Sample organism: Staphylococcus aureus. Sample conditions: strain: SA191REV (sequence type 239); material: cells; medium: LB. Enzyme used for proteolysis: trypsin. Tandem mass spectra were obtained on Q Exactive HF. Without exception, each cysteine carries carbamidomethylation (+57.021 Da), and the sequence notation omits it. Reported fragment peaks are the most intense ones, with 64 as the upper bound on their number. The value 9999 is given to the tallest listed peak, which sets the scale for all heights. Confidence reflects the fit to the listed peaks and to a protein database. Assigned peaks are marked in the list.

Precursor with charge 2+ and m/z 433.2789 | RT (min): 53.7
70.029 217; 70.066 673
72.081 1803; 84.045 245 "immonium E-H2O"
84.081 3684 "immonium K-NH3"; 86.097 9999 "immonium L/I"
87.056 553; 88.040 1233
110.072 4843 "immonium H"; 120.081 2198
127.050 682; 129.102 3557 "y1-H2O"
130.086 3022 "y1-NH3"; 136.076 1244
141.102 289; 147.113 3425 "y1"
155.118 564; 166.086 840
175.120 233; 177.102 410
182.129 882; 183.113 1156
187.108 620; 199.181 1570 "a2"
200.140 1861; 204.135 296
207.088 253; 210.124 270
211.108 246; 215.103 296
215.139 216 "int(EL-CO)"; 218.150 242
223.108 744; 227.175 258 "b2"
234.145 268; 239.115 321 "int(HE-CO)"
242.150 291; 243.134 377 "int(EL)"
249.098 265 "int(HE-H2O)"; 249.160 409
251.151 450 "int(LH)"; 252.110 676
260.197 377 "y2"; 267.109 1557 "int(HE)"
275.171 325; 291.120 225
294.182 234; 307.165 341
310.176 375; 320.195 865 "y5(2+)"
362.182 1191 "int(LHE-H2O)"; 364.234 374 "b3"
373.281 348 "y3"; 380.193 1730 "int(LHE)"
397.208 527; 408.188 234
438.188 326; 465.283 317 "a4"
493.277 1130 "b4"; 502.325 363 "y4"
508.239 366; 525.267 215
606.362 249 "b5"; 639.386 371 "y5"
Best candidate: LLHELIK
Conf.: probable, 90%
Not ruled out: none
Chemical formula: C41H72N10O10
Theoretical neutral mass: 864.5433 Da
Precursor mass error: -0.0 ppm
Explained intensity: 65%
Cleavages seen: 5 of 6
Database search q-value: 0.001